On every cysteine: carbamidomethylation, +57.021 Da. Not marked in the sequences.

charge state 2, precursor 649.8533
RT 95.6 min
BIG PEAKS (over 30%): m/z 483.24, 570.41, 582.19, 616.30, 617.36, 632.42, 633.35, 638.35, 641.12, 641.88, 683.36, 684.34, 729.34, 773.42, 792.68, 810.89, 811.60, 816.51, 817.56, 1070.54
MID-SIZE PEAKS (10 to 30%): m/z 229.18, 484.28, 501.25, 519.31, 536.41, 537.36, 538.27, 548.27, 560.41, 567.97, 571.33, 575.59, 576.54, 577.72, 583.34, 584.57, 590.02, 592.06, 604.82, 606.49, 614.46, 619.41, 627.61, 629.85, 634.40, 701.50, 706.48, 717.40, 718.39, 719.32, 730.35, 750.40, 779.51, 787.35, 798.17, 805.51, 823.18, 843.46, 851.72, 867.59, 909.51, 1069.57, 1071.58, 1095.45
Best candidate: TKNIIFVETSF
Probability: 0.90
Chemical formula: C61H95N13O18
Theoretical neutral mass: 1297.6918 Da
Bonds covered: 4 of 10
Protein: Carboxypeptidase N subunit 2 (CPN2, P22792)
Organism: Homo sapiens
Precursor neutral mass: 1297.692 Da
Fragment ions: y(4) (483.24), y(4) 13C (484.28), b(5) (570.41), b(5) 13C (571.33), y(5) (582.19), y(5) 13C (583.34), precursor-18^2 (641.12), b(6) (717.40), b(6) 13C (718.39), y(6) (729.34), b(7) (816.51), y(9) (1069.57)

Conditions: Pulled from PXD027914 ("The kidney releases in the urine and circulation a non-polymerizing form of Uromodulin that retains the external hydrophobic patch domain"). The sample derives from Homo sapiens. Experimental condition: method: Orbitrap Fusion Lumos, chymotrypsin digest, CID. Protease: chymotrypsin. Note that fragmentation was by CID. MS2 resolution: low (0.5 m/z tolerance).